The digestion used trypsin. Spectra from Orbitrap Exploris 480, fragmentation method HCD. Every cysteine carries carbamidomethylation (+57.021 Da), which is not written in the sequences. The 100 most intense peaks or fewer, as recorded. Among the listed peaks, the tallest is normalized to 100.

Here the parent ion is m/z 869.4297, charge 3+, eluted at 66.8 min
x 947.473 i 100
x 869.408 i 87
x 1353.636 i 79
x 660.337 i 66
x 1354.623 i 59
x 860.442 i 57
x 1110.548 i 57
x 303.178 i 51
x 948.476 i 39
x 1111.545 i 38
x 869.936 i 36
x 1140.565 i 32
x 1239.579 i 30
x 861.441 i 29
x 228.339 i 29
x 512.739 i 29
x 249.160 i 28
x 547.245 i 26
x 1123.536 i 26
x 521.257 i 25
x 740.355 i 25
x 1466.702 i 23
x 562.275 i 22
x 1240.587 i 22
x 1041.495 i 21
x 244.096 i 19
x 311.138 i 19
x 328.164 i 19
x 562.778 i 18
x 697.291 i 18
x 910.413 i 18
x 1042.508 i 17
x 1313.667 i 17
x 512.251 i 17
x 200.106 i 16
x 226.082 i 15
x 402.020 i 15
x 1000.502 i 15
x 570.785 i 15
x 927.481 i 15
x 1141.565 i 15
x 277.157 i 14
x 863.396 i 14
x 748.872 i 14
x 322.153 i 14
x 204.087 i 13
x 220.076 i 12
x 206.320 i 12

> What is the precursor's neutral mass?
Take the m/z, subtract 1.00728, multiply what remains by 3, and you get 2605.267 Da.

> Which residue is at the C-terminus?
Arginine, R.

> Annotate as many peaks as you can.
b2 = 200.106, y2 = 303.178, b3-NH3 = 311.138, y5-NH3 2+ = 322.153, b3 = 328.164, b9-H2O 2+ = 512.251, b9-NH3 2+ = 512.739, b9 2+ = 521.257, y4 = 547.245, b10-NH3 2+ = 562.275, b10-NH3 2+ 13C = 562.778, b10 2+ = 570.785, y5 = 660.337, b13-NH3 2+ = 740.355, b13 2+ = 748.872, y7 = 860.442, y7 13C = 861.441, b8-NH3 = 910.413, y8 = 947.473, y8 13C = 948.476, b9 = 1041.495, y9 = 1110.548, y9 13C = 1111.545, b10-NH3 = 1123.536, b10 = 1140.565, b10 13C = 1141.565, y10 = 1239.579, y10 13C = 1240.587, y11 = 1353.636, y12 = 1466.702

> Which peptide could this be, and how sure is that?
QAQVKENENVINEYSSILEDQR (prob. 99%)

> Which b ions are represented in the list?
b2, b3, b9, b10 and b13.

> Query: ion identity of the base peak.
m/z 947.473 is assigned as y8, that is, the last 8 residues (SSILEDQR), charge 1+.